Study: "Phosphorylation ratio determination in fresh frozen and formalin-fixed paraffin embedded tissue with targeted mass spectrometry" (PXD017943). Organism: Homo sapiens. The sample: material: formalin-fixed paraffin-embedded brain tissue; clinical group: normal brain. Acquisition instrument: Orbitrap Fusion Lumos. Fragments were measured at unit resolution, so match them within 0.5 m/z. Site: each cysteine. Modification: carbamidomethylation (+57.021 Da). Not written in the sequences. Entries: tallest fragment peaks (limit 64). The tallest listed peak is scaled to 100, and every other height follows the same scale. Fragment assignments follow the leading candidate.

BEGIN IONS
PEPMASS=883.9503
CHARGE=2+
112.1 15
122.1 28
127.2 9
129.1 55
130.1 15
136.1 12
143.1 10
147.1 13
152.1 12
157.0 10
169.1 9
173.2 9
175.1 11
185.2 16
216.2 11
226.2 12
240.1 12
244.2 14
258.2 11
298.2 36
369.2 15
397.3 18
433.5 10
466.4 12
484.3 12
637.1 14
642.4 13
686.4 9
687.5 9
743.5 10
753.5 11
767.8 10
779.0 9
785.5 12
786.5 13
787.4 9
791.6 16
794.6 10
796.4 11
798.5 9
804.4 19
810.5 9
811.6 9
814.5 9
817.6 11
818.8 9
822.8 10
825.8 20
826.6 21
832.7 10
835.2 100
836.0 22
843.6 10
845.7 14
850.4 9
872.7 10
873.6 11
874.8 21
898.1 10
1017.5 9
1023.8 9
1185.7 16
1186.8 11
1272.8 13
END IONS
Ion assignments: y1-H2O (129.1); y1 (147.1); a2 (157.0); b2 (185.2); y2-NH3 (258.2); b3 (298.2); a4 (369.2); b4 (397.3); y4 or b9-H3PO4++ (433.5); b5-H2O (466.4); b5 (484.3); y11++ (642.4); y7-H2O (786.5); b8 (796.4); y7 (804.4); prec-H3PO4++ (835.2); y8-H3PO4 (873.6); prec-H2O++ (874.8); y11-H3PO4 (1185.7); y12-H3PO4 (1272.8)
Sequence: SPLVSPSKS[+79.9663]LEEGTKK (high, 85%); alternatively SPLVSPS[+79.9663]KSLEEGTKK (very low, 10%)
The doubt is over which residue is modified.
Modified residues: phosphorylation on S9
Molecular formula: C73H128N19O29P
Calculated monoisotopic mass: 1765.8863 Da
Error: -0.1 ppm
Cleavages seen: 7 of 15
Protein: Beta-adducin (ADD2, P35612)
Organism: Homo sapiens